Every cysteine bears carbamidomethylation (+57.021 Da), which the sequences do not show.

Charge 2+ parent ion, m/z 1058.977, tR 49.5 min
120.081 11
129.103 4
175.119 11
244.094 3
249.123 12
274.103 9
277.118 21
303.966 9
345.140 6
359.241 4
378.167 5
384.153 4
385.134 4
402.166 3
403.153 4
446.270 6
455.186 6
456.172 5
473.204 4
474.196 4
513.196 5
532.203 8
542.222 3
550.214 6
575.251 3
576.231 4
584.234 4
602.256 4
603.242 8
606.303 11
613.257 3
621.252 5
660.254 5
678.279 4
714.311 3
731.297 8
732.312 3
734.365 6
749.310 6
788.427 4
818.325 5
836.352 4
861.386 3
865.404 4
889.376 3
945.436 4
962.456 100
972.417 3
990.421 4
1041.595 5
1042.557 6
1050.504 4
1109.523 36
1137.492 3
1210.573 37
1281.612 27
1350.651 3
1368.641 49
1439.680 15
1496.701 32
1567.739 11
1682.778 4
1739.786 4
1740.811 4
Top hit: FETGDAGASATFPMQCSALR [99%]
Calculated monoisotopic mass: 2115.9354 Da
Share of listed intensity explained: 81%
Cleavages seen: 17 of 19
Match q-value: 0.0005
Peptide ends: one end was not made by the enzyme
Peaks accounted for:
y8: 962.456
y12: 1368.641
y10: 1210.573
y9: 1109.523
y14: 1496.701
y11: 1281.612
b2: 277.118
y13: 1439.680
a2: 249.123
y15: 1567.739
imm F: 120.081
y5: 606.303
y1: 175.119
internal-TGD: 274.103
b5-H2O: 532.203
b8-H2O: 731.297
b6-H2O: 603.242
b5: 550.214
b8: 749.310
y6: 734.365
y4: 446.270
internal-TGDA: 345.140
b6: 621.252
b9-H2O: 818.325
b3: 378.167
b11-H2O: 990.421
y17: 1739.786
y8-NH3: 945.436
y3: 359.241
b7: 678.279
y16: 1682.778
y7: 865.404
b10-H2O: 889.376
internal-GDA: 244.094
y17-H2O^2: 861.386
b12-H2O: 1137.492

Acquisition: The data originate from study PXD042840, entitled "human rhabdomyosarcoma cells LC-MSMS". Sample species: Homo sapiens. Conditions of this sample: strain: RD cell line; EV-A71 strain H; material: cells; medium: DMEM with 2% FBS; treatment: EV-A71 infection + Pien Tze Huang; dose: 20 µg/mL Pien Tze Huang; MOI 0.01; time: 24 h. Protease for the digest: trypsin. Spectra were recorded on Q Exactive HF using HCD fragmentation.